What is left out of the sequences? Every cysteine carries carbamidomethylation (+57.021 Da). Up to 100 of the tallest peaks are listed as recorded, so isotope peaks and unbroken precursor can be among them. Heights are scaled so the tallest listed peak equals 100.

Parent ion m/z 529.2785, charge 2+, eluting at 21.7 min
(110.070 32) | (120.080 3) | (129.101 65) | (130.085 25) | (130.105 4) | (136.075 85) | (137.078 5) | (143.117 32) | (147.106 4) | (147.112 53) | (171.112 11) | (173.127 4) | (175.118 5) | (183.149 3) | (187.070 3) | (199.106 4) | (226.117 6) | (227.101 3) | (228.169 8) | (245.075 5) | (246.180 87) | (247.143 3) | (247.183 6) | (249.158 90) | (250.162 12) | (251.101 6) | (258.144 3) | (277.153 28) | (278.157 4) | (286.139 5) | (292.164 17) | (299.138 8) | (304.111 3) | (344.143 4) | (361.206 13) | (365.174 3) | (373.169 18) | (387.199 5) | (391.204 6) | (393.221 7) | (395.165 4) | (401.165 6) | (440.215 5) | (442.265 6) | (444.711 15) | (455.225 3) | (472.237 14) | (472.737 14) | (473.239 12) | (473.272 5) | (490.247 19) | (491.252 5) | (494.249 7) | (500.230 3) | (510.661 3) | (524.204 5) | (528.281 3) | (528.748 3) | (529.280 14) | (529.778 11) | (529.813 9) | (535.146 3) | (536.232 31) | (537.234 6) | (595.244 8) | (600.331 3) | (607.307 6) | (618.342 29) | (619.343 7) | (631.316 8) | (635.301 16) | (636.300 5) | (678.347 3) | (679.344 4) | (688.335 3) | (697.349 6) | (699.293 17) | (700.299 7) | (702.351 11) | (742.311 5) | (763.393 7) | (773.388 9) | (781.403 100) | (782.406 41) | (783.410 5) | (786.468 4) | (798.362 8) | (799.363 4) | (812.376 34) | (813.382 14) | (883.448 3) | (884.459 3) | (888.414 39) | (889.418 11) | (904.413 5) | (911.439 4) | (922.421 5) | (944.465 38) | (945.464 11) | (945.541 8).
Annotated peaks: 147.112 y1 +K; 246.180 y2 +V; 361.206 y3 +D; 490.247 y4 +E; 618.342 y5 +K; 781.403 y6 +Y; 391.204 y6(2+); 944.465 y7 +Y; 472.737 y7(2+); 277.153 b2 +LY; 440.215 b3 +Y; 697.349 b5 +KE; 812.376 b6 +D; 911.439 b7 +V; 129.101 y1-18; 130.085 y1-17; 228.169 y2-18; 472.237 y4-18; 600.331 y5-18; 763.393 y6-18; 679.344 b5-18; 249.158 a2; 883.448 a7; 529.280 prec(2+); 245.075 int. ED; 258.144 int. KE; 292.164 int. YK; 344.143 int. EDV; 373.169 int. KED; 455.225 int. YYK; 536.232 int. YKED; 136.075 imm Y; 130.105 y1-18 iso1; 137.078 imm Y iso1; 247.183 y2 iso1; 250.162 a2 iso1; 278.157 b2 iso1; 473.239 y7(2+) iso1; 491.252 y4 iso1; 529.778 prec(2+) iso1; 537.234 int. YKED iso1; 619.343 y5 iso1; 782.406 y6 iso1; 783.410 y6 iso2; 813.382 b6 iso1; 884.459 a7 iso1; 945.464 y7 iso1
Candidate: LYYKEDVK
How sure: 0.99
Mods: none; Elemental formula: C50H76N10O15; Theoretical neutral mass: 1056.5492 Da; Matched intensity: 71%; Bond coverage: 7 of 7; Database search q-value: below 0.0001; Organism: Flavobacterium johnsoniae; Residues the ladder does not order: none
Probable co-eluting peptide: AVDAAHEAFK/2 at m/z 529.76, with 171.112 b2; 286.139 b3; 631.316 y5; 702.351 y6; 773.388 y7; 888.414 y8

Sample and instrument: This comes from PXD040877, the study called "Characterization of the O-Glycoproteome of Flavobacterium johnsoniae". organism=Flavobacterium johnsoniae UW101. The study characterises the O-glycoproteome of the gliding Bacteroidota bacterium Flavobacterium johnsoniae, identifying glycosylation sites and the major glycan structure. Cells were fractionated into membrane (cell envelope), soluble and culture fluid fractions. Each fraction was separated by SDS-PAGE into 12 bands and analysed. Digest: trypsin. Acquisition instrument: Orbitrap Fusion Lumos.